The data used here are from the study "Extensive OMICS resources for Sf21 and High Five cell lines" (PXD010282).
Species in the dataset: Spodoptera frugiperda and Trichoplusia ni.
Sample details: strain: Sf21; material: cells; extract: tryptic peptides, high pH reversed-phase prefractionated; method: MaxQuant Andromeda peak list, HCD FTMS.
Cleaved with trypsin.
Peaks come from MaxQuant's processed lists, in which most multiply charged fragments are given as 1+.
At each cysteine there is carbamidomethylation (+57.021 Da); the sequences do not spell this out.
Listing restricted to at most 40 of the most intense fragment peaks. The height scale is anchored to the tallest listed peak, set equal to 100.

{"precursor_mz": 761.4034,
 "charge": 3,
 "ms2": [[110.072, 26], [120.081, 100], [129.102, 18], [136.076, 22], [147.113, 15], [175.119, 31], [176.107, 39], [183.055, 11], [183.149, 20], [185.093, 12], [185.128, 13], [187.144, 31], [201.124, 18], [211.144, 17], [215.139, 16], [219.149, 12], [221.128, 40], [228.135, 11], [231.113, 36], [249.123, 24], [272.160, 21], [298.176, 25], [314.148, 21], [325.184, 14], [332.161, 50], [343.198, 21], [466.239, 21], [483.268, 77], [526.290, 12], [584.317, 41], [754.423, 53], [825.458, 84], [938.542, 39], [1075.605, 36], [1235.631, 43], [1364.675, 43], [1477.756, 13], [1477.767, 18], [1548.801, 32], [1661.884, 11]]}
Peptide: FTTLSALAIECHLAGITPPNR
Match confidence: confident, 99%
Theoretical neutral mass: 2281.1889 Da
Precursor error: -0.2 ppm
Order not fixed by the main ion series: F1-T2, T3-A6, G15-I16, P18-N20
Fragment annotation:
110.072 → H immonium
120.081 → F immonium
175.119 → y1
185.128 → internal AL
187.144 → internal TL-CO
201.124 → internal LS
215.139 → internal TL
221.128 → a2
231.113 → b2-H2O
249.123 → b2
272.160 → internal LSA
332.161 → b3-H2O
343.198 → internal SALA
466.239 → y4-NH3
483.268 → y4
584.317 → y5
754.423 → y7
825.458 → y8
938.542 → y9
1075.605 → y10
1235.631 → y11
1364.675 → y12
1477.756 → y13
1548.801 → y14
1661.884 → y15